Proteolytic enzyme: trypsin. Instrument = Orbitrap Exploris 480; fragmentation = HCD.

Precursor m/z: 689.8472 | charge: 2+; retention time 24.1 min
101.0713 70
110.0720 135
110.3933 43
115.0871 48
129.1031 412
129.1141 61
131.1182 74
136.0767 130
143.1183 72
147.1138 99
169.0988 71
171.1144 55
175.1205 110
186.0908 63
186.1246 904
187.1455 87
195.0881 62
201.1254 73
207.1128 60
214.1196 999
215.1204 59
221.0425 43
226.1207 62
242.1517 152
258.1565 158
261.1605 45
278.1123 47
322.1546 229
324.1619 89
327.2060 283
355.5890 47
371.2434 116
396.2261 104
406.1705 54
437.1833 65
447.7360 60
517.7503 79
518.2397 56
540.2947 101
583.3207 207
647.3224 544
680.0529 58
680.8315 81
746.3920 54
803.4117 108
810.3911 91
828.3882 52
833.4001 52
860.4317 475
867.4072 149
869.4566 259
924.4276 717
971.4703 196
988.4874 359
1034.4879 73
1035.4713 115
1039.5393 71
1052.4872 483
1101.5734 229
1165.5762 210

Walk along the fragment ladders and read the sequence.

Precursor m/z 689.8472, charge 2+, neutral mass 1377.680 Da.

y series read C-terminus first; origin at water plus a proton (19.018):
y1 175.1205: +156.1027 = R
y2 322.1546: +147.0341 = M(+15.99)
y3 437.1833: +115.0287 = D
y5 647.3224: +210.1391 = a gap that fits L/I + P (order open)
y6 810.3911: +163.0687 = Y
y7 867.4072: +57.0161 = G
y8 924.4276: +57.0204 = G
y9 1052.4872: +128.0596 = Q
y10 1165.5762: +113.0890 = L/I
From the final y ion to the whole peptide (MH+): 213.11 = a gap that fits G + R, or N + V (order open)

b series, N-terminal end first, starting from the mass of a proton (1.007):
b2 214.1196: +213.1123 = a gap that fits G + R, or N + V (order open)
b3 327.2060: +113.0864 = L/I

So far the sequence reads [gap 213.1123]LQGGY[gap 210.1391]DM(+15.99)R, with masses in place of the unread parts. Leu and Ile weigh the same, so both are written L.

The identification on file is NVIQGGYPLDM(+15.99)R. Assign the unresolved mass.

NV accounts for the 213.1123 gap (calc. 213.111).
PL accounts for the 210.1391 gap (calc. 210.137).
Whole peptide: calculated 1377.671 Da, measured 1377.680.

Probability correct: 99%
Assignments: y1 at 175.1205; y2 at 322.1546; y3 at 437.1833; y5 at 647.3224; y6 at 810.3911; y7 at 867.4072; y8 at 924.4276; y9 at 1052.4872; y10 at 1165.5762; b2 at 214.1196; b3 at 327.2060; y2-CH4SO at 258.1565; y5-CH4SO at 583.3207; y6-CH4SO at 746.3920; y7-CH4SO at 803.4117; y8-CH4SO at 860.4317; y9-CH4SO at 988.4874; y9-H2O at 1034.4879; y9-NH3 at 1035.4713; y9-NH3(2+) at 518.2397; y10-CH4SO at 1101.5734; a2 at 186.1246; IQ internal at 242.1517; GGY internal at 278.1123; imm. Q at 101.0713; imm. R at 129.1141; imm. Y at 136.0767; b2 isotope at 215.1204